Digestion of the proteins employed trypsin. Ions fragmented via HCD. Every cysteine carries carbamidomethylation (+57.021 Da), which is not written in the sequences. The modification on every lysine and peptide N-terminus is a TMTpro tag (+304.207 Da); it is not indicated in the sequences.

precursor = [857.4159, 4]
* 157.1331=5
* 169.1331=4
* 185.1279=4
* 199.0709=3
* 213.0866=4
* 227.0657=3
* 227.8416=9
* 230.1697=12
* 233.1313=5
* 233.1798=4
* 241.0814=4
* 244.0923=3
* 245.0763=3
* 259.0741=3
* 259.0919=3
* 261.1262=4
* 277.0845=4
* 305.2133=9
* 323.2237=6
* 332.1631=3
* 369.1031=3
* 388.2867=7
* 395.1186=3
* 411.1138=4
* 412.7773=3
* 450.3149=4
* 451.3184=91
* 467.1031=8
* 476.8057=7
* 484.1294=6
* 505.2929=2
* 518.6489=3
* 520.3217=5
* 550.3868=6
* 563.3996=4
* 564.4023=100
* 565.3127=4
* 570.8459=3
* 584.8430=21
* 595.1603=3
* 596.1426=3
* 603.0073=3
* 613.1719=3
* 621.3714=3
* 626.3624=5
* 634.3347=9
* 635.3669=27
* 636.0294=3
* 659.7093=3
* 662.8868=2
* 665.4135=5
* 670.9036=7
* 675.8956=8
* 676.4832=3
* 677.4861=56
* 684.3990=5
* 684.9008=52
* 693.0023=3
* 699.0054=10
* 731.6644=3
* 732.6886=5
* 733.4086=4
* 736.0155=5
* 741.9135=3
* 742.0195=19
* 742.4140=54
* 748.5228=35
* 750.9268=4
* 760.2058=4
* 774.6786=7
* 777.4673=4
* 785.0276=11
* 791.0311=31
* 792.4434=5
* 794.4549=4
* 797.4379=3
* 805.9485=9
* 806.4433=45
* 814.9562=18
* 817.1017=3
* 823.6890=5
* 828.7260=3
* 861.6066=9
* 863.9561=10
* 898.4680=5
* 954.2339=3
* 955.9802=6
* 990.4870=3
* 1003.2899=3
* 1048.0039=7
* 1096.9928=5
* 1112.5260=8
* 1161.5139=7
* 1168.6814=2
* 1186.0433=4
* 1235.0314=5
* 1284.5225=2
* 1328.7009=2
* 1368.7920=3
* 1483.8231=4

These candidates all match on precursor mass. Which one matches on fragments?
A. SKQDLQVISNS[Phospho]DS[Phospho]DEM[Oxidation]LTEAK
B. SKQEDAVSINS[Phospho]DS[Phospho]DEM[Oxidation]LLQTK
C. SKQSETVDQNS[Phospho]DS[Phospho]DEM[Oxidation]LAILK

Candidate C.

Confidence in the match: 99%
Assigned peaks: y1 at 451.3184 | y2 at 564.4023 | y3 at 677.4861 | y4 at 748.5228 | y5 at 861.6066 | b2^2 at 412.7773 | b3^2 at 476.8057 | b4^2 at 520.3217 | b5 at 1168.6814 | b5^2 at 584.8430 | b6^2 at 635.3669 | b7 at 1368.7920 | b7^2 at 684.9008 | b8 at 1483.8231 | b8^2 at 742.4140 | b9^2 at 806.4433 | b6-H2O^2 at 626.3624 | b7-H2O^2 at 675.8956 | b8-H2O^2 at 733.4086 | b9-H2O^2 at 797.4379 | internal LA-CO at 157.1331 | internal LA at 185.1279 | internal DE-H2O at 227.0657 | internal M[Oxidation]L-CO at 233.1313 | internal DQ at 244.0923 | internal DE at 245.0763 | internal EM[Oxidation]-H2O at 259.0741 | internal M[Oxidation]L at 261.1262 | internal EM[Oxidation] at 277.0845 | internal M[Oxidation]LA at 332.1631 | tag ion at 305.2133